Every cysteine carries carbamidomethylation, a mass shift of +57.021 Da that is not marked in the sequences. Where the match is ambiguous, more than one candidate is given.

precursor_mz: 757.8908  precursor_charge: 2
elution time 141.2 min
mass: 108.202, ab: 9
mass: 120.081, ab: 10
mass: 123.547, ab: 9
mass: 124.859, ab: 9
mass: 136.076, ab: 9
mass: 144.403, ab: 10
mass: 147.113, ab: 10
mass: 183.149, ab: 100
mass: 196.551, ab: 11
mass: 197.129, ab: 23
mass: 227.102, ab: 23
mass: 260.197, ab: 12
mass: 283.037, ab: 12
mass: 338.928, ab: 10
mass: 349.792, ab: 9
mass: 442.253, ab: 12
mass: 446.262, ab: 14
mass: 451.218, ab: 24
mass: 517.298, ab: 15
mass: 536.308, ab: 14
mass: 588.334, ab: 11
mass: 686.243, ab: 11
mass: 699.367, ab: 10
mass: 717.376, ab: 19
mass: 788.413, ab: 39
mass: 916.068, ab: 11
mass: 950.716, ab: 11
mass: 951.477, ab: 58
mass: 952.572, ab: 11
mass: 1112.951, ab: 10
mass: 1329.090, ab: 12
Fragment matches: 136.076 (Imm-Y), 147.113 (y1+), 197.129 (a2+), 227.102 (internal EP), 260.197 (y2+), 446.262 (y4+), 451.218 (b4+), 517.298 (y5+), 588.334 (y6+), 699.367 (y7-H2O+), 717.376 (y7+), 788.413 (y8+), 951.477 (y9+)
Potential peptides: {"[Gln->pyro-Glu]-QLEPIYAEAAGELK": 0.99}
Molecular formula: C69H107N15O23 | Precursor mass error: +0.4 ppm | Protein match: Protein disulfide-isomerase (LOC115582785, A0A671XCS0) | Species: Sparus aurata

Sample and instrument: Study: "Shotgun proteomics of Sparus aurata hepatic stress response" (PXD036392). The sample derives from Sparus aurata. Sample conditions: material: liver; trial: hypoxia; time: 48 h. The protease here was trypsin. MS used: Q Exactive.